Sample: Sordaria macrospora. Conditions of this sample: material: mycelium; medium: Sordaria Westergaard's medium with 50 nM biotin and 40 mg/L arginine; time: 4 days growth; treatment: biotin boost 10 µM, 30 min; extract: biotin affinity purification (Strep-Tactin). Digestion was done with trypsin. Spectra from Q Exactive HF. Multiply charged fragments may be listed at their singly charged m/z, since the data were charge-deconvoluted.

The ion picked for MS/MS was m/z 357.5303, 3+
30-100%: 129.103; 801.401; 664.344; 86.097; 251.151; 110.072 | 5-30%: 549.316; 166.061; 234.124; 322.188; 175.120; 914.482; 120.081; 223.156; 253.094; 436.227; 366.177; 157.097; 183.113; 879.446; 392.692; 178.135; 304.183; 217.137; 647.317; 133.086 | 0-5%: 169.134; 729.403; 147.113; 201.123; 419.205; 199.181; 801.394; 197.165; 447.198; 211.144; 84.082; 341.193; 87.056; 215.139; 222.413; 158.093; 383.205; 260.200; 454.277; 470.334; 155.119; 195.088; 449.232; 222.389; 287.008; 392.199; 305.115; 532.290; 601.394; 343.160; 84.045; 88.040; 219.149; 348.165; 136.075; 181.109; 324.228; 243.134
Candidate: GVLHDLNFR (confidence 99%)
Chemical formula: C48H75N15O13; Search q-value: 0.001; Protein match: Biotin carboxylase (SMACR_09567, A0A8S8ZG96); Location: 465-473; Organism: Sordaria macrospora; Observed mass: 1069.569 Da; Specificity: one end was not made by the enzyme
Fragment matches:
86.097  imm L/I
87.056  imm N
88.040  imm D
110.072  imm H
120.081  imm F
129.103  a2
157.097  b2
158.093  y1-NH3
175.120  y1
223.156  internal LH-CO
251.151  internal LH
253.094  internal HD
322.188  y2
343.160  internal DLN
366.177  internal LHD
392.199  y6-H2O++
392.692  y6-NH3++
419.205  y3-NH3
436.227  y3
449.232  y7-NH3++
532.290  y4-NH3
549.316  y4
647.317  y5-NH3
664.344  y5
801.401  y6
879.446  b8-NH3
914.482  y7